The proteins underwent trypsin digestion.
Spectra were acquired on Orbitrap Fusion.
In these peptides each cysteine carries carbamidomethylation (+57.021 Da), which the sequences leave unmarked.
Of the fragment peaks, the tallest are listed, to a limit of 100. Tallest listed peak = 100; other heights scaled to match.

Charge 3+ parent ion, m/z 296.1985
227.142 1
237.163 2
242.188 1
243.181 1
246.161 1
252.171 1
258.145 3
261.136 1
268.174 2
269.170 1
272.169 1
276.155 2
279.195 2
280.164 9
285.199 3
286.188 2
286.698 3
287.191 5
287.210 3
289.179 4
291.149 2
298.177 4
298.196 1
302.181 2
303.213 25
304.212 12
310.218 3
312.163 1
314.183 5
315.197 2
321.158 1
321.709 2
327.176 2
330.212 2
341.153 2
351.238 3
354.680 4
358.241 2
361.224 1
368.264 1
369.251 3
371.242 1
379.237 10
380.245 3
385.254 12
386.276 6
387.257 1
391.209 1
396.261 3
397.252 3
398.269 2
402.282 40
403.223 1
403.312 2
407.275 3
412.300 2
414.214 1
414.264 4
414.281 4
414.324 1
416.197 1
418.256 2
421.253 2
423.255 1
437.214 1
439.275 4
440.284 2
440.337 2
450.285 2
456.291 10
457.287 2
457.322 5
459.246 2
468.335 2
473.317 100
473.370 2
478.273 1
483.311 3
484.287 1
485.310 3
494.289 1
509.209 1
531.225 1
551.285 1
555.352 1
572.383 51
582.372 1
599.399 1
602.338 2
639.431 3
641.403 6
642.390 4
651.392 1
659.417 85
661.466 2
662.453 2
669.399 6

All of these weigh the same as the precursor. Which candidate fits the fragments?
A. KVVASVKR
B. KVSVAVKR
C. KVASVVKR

It's B: KVSVAVKR. Series b and y, matched ions: 6 for A, 11 for B and 5 for C.

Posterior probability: 0.98
Assigned peaks: {"237.163": "y4 2+", "258.145": "internal SVA", "286.188": "y2-NH3", "286.698": "y5 2+", "287.210": "a3", "298.177": "b3-NH3", "303.213": "y2", "315.197": "b3", "330.212": "y6 2+", "385.254": "y3-NH3", "386.276": "a4", "396.261": "b4-H2O", "402.282": "y3", "414.264": "b4", "456.291": "y4-NH3", "473.317": "y4", "485.310": "b5", "555.352": "y5-NH3", "572.383": "y5", "641.403": "y6-H2O", "642.390": "y6-NH3", "659.417": "y6"}